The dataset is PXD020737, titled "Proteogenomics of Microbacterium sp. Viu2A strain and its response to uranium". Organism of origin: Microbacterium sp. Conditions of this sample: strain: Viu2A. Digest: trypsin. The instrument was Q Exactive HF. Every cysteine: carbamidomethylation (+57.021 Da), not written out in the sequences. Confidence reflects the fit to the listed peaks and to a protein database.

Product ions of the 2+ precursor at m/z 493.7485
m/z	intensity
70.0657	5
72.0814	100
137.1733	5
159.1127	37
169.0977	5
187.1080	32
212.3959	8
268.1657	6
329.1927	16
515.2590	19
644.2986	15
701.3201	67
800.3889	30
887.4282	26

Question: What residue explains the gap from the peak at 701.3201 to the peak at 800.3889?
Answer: Spacing 99.0688 -> valine (V), residue mass 99.0684.

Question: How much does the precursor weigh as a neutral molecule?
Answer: Mass (neutral) 985.482 Da, computed as (m/z − 1.00728) × 2.

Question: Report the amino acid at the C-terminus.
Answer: Arginine, R.

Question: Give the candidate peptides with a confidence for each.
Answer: VSVGEGEGPR [near certain, 99%]

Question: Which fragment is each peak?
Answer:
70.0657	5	imm P
72.0814	100	imm V
137.1733	5	?
159.1127	37	a2
169.0977	5	b2-H2O
187.1080	32	b2
212.3959	8	?
268.1657	6	b3-H2O
329.1927	16	y3
515.2590	19	y5
644.2986	15	y6
701.3201	67	y7
800.3889	30	y8
887.4282	26	y9

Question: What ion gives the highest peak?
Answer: m/z 72.0814 is imm V: the immonium ion of valine.